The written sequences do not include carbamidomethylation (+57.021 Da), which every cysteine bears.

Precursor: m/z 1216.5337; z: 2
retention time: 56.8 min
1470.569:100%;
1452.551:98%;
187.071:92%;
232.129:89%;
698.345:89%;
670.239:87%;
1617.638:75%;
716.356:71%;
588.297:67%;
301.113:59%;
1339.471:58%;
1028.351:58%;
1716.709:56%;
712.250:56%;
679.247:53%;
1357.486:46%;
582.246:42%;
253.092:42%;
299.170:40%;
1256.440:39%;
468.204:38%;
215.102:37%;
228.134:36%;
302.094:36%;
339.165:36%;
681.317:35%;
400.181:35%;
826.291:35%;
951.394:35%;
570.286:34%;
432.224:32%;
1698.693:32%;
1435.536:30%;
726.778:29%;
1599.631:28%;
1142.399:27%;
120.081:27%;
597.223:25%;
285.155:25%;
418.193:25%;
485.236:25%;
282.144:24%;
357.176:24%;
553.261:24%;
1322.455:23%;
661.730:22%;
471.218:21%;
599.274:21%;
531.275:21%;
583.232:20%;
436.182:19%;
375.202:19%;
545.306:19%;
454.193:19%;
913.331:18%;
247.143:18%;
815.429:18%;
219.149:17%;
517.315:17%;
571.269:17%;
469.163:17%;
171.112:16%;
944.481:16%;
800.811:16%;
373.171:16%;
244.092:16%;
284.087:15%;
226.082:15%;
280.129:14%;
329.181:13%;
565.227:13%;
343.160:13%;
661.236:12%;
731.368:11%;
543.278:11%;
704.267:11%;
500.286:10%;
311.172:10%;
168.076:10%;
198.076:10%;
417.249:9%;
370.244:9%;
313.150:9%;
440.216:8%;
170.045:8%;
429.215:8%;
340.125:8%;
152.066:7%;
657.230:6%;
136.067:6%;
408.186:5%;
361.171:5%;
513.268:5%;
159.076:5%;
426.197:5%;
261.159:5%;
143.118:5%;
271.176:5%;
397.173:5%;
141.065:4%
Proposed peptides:
1. HDSEQDNSDNNTIFVQGLGENV (confident)
Molecular formula: C99H150N30O42; Calculated monoisotopic mass: 2431.0524 Da; Precursor mass error: +0.2 ppm; Explained intensity: 74%; Species: Homo sapiens; Specificity: one end was not made by the enzyme
What each peak is: b13 1470.569, b13-H2O 1452.551, internal GE 187.071, y2 232.129, y7-H2O 698.345, b12-H2O^2 670.239, b14 1617.638, y7 716.356, y6 588.297, internal GEN 301.113, b12-H2O 1339.471, b9 1028.351, b15 1716.709, b6 712.250, b12^2 679.247, b12 1357.486, b2 253.092, internal QGL 299.170, b11 1256.440, y2-NH3 215.102, internal VQ 228.134, y4-H2O 400.181, b7 826.291, b17^2 951.394, y6-H2O 570.286, internal FVQG 432.224, b15-H2O 1698.693, b13-H2O^2 726.778, b14-H2O 1599.631, b10 1142.399, imm(F) 120.081, b5 597.223, internal VQG 285.155, y4 418.193, internal GLGE 357.176, y5 531.275, internal FVQ 375.202, b8 913.331, internal FV 247.143, y8 815.429, internal FV-CO 219.149, y6-NH3 571.269, b4 469.163, internal GL 171.112, y9-H2O 944.481, b14-NH3^2 800.811, internal QD 244.092, internal NTI 329.181, y3-H2O 343.160, internal NTI-H2O 311.172, b3 340.125, y3 361.171, y5-H2O 513.268, internal GE-CO 159.076, internal IF 261.159, internal GL-CO 143.118

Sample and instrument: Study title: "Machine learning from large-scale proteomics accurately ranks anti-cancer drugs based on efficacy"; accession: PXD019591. Biological source: Homo sapiens. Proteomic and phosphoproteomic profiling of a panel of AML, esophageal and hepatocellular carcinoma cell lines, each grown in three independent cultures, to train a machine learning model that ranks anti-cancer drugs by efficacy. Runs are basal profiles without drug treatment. Conditions of this sample: material: cancer cell line. Digestion was done with trypsin. Run on Q Exactive Plus.